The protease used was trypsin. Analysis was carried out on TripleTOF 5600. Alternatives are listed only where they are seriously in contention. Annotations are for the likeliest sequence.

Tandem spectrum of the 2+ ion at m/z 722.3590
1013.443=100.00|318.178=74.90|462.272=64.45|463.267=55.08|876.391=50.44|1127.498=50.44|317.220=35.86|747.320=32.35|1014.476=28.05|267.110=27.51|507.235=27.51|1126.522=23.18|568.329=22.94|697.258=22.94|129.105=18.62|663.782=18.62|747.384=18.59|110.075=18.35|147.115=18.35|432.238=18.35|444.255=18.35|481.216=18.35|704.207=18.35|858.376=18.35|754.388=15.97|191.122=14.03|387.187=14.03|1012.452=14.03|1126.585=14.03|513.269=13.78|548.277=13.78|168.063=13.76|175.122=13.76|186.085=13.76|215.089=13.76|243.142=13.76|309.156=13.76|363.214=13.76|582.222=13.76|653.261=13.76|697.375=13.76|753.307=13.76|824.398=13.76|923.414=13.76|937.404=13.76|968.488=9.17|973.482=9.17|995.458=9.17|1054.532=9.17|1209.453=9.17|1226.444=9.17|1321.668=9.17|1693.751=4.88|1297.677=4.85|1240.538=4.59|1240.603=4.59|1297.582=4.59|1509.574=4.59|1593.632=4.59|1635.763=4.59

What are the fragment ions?
147.115 -> y1, 317.220 -> y3, 432.238 -> y4, 876.391 -> y8, 1013.443 -> y9, 507.235 -> y9(2+), 1126.522 -> y10, 318.178 -> b3, 568.329 -> b5, 697.375 -> b6, 1127.498 -> b10, 1240.603 -> b11, 1297.582 -> b12, 858.376 -> y8-H2O, 995.458 -> y9-H2O

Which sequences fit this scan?
AFVIHEAEDDLGK
Certainty: high, 99%

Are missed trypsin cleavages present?
It has none.

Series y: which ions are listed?
y1, y3, y4, y8, y9 and y10.

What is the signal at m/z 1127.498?
The peak at m/z 1127.498 is assigned to b10, which represents the first 10 residues (AFVIHEAEDD), charge 1+.

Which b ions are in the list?
b3, b5, b6, b10, b11 and b12.